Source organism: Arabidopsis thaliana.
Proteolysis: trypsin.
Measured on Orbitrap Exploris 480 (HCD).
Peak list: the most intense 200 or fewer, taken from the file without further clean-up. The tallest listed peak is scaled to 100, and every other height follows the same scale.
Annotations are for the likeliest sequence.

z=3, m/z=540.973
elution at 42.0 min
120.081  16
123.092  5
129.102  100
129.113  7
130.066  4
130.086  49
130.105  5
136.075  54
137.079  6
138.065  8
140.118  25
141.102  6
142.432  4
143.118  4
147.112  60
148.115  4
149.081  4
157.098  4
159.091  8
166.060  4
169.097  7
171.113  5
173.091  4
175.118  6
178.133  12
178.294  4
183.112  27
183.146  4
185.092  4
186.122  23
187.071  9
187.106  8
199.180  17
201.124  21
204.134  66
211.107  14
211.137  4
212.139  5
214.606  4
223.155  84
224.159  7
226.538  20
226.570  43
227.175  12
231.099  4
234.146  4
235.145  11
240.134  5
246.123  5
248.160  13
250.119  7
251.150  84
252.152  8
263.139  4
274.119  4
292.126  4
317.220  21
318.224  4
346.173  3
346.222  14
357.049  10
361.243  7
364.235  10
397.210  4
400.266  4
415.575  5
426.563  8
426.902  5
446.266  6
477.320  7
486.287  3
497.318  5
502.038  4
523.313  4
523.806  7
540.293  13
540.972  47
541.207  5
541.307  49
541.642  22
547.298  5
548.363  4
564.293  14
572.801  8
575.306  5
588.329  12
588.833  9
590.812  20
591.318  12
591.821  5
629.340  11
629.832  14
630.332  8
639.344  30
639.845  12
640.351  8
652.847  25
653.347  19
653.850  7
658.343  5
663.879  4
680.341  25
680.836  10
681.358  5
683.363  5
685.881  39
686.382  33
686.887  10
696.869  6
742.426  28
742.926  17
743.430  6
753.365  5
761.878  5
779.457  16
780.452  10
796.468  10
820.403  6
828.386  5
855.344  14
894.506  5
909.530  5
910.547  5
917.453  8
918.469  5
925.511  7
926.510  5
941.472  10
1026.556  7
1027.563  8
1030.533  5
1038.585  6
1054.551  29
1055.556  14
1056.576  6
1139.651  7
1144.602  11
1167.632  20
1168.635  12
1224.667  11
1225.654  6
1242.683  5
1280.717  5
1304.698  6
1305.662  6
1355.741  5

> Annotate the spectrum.
m/z 129.102: y1-H2O
m/z 129.113: immonium R
m/z 130.086: y1-NH3
m/z 147.112: y1
m/z 148.115: y1 isotope
m/z 186.122: y2-H2O
m/z 187.106: y2-NH3
m/z 204.134: y2
m/z 223.155: a2
m/z 224.159: a2 isotope
m/z 251.150: b2
m/z 252.152: b2 isotope
m/z 317.220: y3
m/z 318.224: y3 isotope
m/z 346.222: b3-H2O
m/z 364.235: b3
m/z 400.266: b7-H2O^2
m/z 446.266: y4
m/z 477.320: b4
m/z 523.806: b9^2
m/z 540.972: prec^3
m/z 541.307: prec^3 isotope
m/z 541.642: prec^3 2nd isotope
m/z 548.363: b5
m/z 564.293: y10-NH3^2
m/z 572.801: y10^2
m/z 575.306: y5
m/z 588.329: b10^2
m/z 588.833: b10^2 isotope
m/z 629.340: y11^2
m/z 652.847: b11^2
m/z 653.347: b11^2 isotope
m/z 653.850: b11^2 2nd isotope
m/z 685.881: y12^2
m/z 686.382: y12^2 isotope
m/z 686.887: y12^2 2nd isotope
m/z 742.426: y13^2
m/z 742.926: y13^2 isotope
m/z 743.430: y13^2 2nd isotope
m/z 1144.602: y10
m/z 1304.698: b11

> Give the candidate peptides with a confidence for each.
HLLLAIRNDEELGK
Estimated confidence: 99%
Alternatives: none found

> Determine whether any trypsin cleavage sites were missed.
The sequence shows 1: after R7.